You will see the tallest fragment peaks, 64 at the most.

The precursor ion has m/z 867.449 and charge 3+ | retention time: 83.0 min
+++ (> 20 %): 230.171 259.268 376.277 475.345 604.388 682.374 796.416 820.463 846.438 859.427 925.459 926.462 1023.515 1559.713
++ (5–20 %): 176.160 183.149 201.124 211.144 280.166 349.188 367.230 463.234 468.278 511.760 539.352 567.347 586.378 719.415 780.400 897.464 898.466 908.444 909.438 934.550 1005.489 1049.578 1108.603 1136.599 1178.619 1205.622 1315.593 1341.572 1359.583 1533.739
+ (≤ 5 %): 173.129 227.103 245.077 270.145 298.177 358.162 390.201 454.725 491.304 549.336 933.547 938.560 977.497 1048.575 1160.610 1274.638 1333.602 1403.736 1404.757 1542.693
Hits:
1. (tmt)-HTVN(deam)NEPLSSLEDLTDEVK(tmt) as its M+1 isotope, probability 0.55
2. (tmt)-HTVDNEPLSSLEDLTDEVK(tmt) as its M+1 isotope, probability 0.20
Fragment annotation, taking the likeliest candidate: tag ion (230.171), internal-PLS-H2O (280.166), internal-PLS (298.177), internal-LED (358.162), b1 (367.230), y1 (376.277), b5-NH3^2 (390.201), b6-NH3^2 (454.725), b6^2 (463.234), b2 (468.278), y2 (475.345), b7^2 (511.760), a3 (539.352), b3-H2O (549.336), b3 (567.347), y3-H2O (586.378), y3 (604.388), b4 (682.374), y4 (719.415), b5 (796.416), y5 (820.463), a6 (897.464), a6 isotope (898.466), b6 (925.459), b6 isotope (926.462), y6 (933.547), y6 isotope (934.550), b7-NH3 (1005.489), y7 (1048.575), y7 isotope (1049.578)

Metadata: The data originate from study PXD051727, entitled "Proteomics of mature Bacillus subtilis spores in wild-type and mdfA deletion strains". Origin (species): Bacillus subtilis PY79. Sample details: strain: PY79; material: mature spores; extract: high pH reversed-phase peptide fraction; fraction: 1. Protease: trypsin. These spectra were measured on Orbitrap Fusion.